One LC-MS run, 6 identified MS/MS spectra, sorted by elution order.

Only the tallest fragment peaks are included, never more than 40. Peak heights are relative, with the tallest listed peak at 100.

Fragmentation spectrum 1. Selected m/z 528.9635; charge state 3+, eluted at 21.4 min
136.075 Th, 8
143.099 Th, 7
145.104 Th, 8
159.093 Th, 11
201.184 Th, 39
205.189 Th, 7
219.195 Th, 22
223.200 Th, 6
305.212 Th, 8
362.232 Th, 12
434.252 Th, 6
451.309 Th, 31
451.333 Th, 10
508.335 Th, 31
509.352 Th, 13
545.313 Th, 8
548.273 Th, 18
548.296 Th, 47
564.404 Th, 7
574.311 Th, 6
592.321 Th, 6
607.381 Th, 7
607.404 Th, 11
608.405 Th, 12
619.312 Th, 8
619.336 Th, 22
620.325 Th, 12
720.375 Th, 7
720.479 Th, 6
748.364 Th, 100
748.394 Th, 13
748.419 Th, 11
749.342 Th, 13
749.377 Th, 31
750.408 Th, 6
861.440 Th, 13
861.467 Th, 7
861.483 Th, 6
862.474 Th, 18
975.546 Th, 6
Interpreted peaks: 159.093 -> imm W, 305.212 -> intact tag, 434.252 -> b1, 451.309 -> y1, 564.404 -> y2, 574.311 -> b3-H2O, 592.321 -> b3, 975.546 -> y6-H2O
Shortlist:
  (+304.21)-EGTWGDALK(+304.21) (confidence 90%)

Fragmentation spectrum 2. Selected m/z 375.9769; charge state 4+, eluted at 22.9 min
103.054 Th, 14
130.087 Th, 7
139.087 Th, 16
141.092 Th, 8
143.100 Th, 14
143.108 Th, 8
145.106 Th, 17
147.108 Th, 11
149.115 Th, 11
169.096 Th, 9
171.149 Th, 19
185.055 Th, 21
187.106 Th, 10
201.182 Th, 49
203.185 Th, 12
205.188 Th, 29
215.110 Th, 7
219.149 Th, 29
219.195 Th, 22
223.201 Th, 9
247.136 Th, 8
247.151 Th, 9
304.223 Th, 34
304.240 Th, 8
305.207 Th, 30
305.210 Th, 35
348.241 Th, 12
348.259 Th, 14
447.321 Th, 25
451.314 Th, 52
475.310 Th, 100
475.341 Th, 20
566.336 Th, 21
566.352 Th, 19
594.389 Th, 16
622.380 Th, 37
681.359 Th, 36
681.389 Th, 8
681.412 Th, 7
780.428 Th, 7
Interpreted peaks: 305.210 -> intact tag, 348.259 -> a1, 447.321 -> a2, 451.314 -> y1, 475.310 -> b2, 566.336 -> y2, 594.389 -> a3, 622.380 -> b3, 681.359 -> y3, 780.428 -> y4
Shortlist:
  (+304.21)-AVFVVDDK(+304.21) (confidence 99%)

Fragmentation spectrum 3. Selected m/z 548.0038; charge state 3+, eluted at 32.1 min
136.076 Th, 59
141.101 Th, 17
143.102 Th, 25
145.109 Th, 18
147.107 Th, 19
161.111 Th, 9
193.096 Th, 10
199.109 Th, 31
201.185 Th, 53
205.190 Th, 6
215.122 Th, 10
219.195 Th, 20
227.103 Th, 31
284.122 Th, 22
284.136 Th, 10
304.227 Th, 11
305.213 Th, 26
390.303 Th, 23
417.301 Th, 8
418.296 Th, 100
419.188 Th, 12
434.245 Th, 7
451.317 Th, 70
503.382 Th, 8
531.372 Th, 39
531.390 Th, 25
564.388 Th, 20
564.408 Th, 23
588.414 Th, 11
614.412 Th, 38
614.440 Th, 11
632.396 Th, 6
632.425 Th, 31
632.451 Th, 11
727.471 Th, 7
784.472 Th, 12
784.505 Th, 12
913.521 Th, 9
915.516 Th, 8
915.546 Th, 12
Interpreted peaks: 136.076 -> imm Y, 199.109 -> int. TP, 227.103 -> int. PE, 284.122 -> int. PEG, 305.213 -> intact tag, 390.303 -> a1, 418.296 -> b1, 451.317 -> y1, 503.382 -> a2, 531.390 -> b2, 564.408 -> y2, 614.412 -> b3-H2O, 632.425 -> b3, 727.471 -> y3, 784.472 -> y4, 913.521 -> y5, 915.546 -> b6
Shortlist:
  (+304.21)-ILTPEGYIK(+304.21) (confidence 99%)

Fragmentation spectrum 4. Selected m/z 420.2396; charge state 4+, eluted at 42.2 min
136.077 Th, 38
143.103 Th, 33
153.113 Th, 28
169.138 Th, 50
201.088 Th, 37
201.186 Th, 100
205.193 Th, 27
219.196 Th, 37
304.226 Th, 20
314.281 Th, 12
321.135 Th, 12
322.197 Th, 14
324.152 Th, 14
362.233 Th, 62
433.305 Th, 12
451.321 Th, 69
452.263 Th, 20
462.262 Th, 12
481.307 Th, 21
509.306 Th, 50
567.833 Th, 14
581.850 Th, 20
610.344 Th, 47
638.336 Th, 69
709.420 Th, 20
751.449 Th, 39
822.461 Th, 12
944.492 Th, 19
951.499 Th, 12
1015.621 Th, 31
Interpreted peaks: 201.088 -> int. AE, 362.233 -> b1, 433.305 -> y1-H2O, 451.321 -> y1, 481.307 -> a2, 509.306 -> b2, 610.344 -> a3, 638.336 -> b3, 709.420 -> y3-H2O, 751.449 -> b4, 822.461 -> b5, 951.499 -> b6
Shortlist:
  (+304.21)-GFELAEEFK(+304.21) (confidence 90%)

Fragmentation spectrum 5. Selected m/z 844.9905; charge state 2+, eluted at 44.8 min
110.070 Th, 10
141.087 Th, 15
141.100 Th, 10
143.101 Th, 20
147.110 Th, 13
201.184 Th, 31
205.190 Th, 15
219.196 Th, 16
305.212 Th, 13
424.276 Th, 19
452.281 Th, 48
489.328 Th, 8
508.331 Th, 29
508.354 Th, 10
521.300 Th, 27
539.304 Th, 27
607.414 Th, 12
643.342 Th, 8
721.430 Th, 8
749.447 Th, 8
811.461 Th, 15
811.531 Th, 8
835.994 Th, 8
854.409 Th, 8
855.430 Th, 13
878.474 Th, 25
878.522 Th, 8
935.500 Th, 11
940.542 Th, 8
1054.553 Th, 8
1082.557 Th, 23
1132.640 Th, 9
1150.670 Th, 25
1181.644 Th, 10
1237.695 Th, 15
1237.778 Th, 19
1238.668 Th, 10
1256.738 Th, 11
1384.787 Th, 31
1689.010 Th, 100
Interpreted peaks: 305.212 -> intact tag, 424.276 -> a1, 452.281 -> b1, 508.331 -> y2, 521.300 -> b2-H2O, 539.304 -> b2, 607.414 -> y3, 643.342 -> int. PLEGFV, 749.447 -> b4, 811.461 -> y5, 835.994 -> prec-H2O²⁺, 878.474 -> b5, 935.500 -> b6, 940.542 -> y6, 1082.557 -> b7, 1132.640 -> y8-H2O, 1150.670 -> y8, 1181.644 -> b8, 1237.695 -> y9, 1238.668 -> b9
Shortlist:
  (+304.21)-FSPLEGFVGK(+304.21) (confidence 99%)

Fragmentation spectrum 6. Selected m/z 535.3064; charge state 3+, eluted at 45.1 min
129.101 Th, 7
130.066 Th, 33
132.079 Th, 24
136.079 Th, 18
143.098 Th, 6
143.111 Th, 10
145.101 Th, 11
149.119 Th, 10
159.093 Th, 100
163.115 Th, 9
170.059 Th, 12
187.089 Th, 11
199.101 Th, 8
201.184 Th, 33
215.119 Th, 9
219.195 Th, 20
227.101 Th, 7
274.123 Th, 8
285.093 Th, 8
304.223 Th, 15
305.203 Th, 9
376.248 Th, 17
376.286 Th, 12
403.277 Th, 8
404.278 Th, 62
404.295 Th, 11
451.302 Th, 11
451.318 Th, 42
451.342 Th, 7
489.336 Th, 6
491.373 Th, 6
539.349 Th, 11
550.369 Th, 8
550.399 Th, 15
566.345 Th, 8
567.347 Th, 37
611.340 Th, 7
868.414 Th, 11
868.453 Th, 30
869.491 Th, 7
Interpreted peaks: 159.093 -> imm W, 376.286 -> a1, 404.278 -> b1, 451.318 -> y1, 539.349 -> a2, 567.347 -> b2, 868.453 -> b4
Shortlist:
  (+304.21)-VYWDWVK(+304.21) (confidence 99%)

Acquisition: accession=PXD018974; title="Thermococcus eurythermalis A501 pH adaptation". Species sampled: Thermococcus eurythermalis. The sample: strain: A501; material: cells; medium: Thermococcales rich medium; time: mid-exponential phase; mixed conditions: pH 4, pH 7 (control), pH 9; genome: CP008887-CP008888. Proteolysis was carried out with trypsin. Data were collected on TripleTOF 5600.